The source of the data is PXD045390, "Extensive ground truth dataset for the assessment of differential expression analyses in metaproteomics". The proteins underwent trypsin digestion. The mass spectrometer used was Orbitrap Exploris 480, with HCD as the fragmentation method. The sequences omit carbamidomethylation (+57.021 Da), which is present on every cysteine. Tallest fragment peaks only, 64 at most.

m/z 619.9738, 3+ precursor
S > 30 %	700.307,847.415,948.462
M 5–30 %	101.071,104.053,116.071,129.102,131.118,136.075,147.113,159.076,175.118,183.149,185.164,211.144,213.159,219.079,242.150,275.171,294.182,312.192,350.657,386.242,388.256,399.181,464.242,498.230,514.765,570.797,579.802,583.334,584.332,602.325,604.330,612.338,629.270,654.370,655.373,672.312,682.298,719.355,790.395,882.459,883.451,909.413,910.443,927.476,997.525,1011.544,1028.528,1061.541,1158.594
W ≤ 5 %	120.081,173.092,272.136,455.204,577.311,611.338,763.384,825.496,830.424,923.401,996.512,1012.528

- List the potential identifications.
  * RDPEMAPITGADTDLQK | almost certain, 99%

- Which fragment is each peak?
  101.071	imm(Q)
104.053	imm(M)
129.102	y(1)-H2O
147.113	y(1)
159.076	internal TG
183.149	internal PI-CO
211.144	internal PI
242.150	internal LQ
272.136	b(2)
275.171	y(2)
294.182	internal PIT-H2O
312.192	internal PIT
350.657	b(6)²⁺
388.256	y(3)
399.181	b(7)²⁺
498.230	b(4)
570.797	y(11)-H2O²⁺
579.802	y(11)²⁺
604.330	y(5)
629.270	b(5)
672.312	a(6)
682.298	b(6)-H2O
700.307	b(6)
719.355	y(6)
790.395	y(7)
847.415	y(8)
910.443	b(8)
948.462	y(9)
1061.541	y(10)
1158.594	y(11)
Further peaks fit a co-eluting peptide: VITPIDDTPAAK (2+), giving b(2) 213.159, y(4) 386.242, y(8) 830.424, y(9) 927.476, y(10) 1028.528